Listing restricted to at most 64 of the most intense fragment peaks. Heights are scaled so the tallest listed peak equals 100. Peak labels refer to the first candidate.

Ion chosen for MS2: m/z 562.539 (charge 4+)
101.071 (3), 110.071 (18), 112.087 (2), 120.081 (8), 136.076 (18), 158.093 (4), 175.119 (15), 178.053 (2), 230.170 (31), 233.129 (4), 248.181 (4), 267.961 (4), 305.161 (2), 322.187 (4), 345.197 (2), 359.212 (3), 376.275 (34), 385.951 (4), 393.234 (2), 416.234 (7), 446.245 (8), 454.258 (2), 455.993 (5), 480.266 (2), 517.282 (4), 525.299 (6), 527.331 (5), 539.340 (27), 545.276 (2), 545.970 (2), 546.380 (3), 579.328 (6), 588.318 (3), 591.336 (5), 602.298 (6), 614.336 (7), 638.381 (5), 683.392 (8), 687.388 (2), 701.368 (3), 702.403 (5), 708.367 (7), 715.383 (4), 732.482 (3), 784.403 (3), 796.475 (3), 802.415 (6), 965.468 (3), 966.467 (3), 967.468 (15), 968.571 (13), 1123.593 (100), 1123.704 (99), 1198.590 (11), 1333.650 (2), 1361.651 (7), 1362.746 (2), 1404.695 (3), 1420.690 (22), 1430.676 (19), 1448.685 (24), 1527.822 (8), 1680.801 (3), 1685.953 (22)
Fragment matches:
y1: 376.275
y2: 539.340
y3: 702.403
y11^3: 545.276
b1: 359.212
b2: 446.245
b4: 614.336
b5: 701.368
b9: 1198.590
b10: 1361.651
b11: 1448.685
b11-H2O: 1430.676
a10: 1333.650
a11: 1420.690
immonium R-NH3: 112.087
immonium Y: 136.076
intact tag: 230.170
Potential peptides:
- (+229.16)-Q(+0.98)SPASPERDYSPYYK(+229.16) 99%
Modifications: a TMT 6/10/11-plex tag on the N-terminus, deamidation on Q1 and a TMT 6/10/11-plex tag on K15 | Chemical formula: C96[13C]8H153N21[15N]2O32 | Monoisotopic mass: 2246.1261 Da | Intensity explained: 34% | Cleavages seen: 10 of 14 | Neutral mass: 2246.127 Da | Residues whose order the peaks leave open: P3-A4, P6-D9

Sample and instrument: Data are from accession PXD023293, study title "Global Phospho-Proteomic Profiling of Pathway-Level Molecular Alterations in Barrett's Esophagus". Material from Homo sapiens was analysed. Recorded for this sample: material: esophageal biopsy; multiplexed: Barrett's esophagus, paired adjacent normal and non-Barrett's control biopsies. Digest: trypsin. MS used: Q Exactive HF-X. Where isotope peaks gave a fragment's charge, it was converted to its singly charged m/z.